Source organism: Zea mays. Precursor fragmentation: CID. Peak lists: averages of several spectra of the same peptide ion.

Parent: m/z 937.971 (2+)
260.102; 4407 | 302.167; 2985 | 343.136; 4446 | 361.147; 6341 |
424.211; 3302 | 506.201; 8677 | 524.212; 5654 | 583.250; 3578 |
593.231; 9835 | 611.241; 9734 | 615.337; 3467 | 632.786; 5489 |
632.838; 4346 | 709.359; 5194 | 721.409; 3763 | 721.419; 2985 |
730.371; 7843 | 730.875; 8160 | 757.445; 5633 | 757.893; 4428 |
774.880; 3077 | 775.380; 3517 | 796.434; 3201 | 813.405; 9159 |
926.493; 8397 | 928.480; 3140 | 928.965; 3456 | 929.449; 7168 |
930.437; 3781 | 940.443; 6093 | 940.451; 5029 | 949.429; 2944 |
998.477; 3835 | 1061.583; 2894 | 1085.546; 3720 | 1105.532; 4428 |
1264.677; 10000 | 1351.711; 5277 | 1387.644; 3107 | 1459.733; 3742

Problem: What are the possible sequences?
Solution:
  MQTYSPQIIEFLNYK, 99%

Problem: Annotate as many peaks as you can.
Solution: 260.102 b2 | 343.136 b3-H2O | 361.147 b3 | 424.211 y3 | 506.201 b4-H2O | 524.212 b4 | 583.250 a5 | 593.231 b5-H2O | 611.241 b5 | 632.838 y10 2+ | 757.893 y12 2+ | 813.405 y6 | 926.493 y7 | 928.965 precursor-H2O 2+ | 929.449 precursor-NH3 2+ | 949.429 b8 | 1264.677 y10 | 1351.711 y11

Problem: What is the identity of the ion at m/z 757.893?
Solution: The ion observed at m/z 757.893 is y12 2+. It represents the last 12 residues (YSPQIIEFLNYK), charge 2+.